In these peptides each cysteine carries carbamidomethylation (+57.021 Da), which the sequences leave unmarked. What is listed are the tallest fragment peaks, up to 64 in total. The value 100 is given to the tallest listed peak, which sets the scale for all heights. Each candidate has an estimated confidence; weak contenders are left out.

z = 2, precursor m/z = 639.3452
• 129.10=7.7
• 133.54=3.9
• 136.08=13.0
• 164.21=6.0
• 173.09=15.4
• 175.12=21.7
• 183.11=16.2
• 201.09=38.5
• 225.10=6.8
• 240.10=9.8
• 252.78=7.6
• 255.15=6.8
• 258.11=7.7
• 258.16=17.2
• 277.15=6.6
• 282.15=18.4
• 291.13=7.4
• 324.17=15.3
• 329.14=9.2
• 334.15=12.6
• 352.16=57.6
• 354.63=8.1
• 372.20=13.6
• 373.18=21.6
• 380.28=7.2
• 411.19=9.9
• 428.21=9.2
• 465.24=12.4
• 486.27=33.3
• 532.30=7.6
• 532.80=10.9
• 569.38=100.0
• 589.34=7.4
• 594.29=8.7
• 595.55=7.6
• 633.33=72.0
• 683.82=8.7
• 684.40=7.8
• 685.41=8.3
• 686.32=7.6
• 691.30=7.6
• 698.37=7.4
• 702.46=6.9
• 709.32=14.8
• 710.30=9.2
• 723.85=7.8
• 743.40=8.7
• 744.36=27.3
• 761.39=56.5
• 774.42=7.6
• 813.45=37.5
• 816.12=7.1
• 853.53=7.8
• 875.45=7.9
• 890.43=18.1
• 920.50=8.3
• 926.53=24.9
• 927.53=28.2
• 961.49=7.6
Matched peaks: y1 (175.12) | a3 (324.17) | b3-18 (334.15) | b3 (352.16) | b4 (465.24) | y9^2 (532.30) | y5 (569.38) | b5 (594.29) | y6 (684.40) | b6-18 (691.30) | b6 (709.32) | y7 (813.45) | y8 (926.53) | y8 13C (927.53)
Interpretation: (+27.99)-VSHIEDPALIR (0.65) or VS(+27.99)HIEDPALIR (0.20)
Positional isomers that this scan does not fully resolve.
From protein: NADH dehydrogenase [ubiquinone] 1 beta subcomplex subunit 4 (Ndufb4, Q9CQC7)
Protein positions: 57-67
Taxon: Mus musculus
Measured neutral mass: 1276.676 Da

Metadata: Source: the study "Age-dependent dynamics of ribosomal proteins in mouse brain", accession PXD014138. The sample comes from Mus musculus. Sample details: strain: CD-1 IGS. Enzymatic digestion was performed using trypsin. Instrument used: Orbitrap Fusion.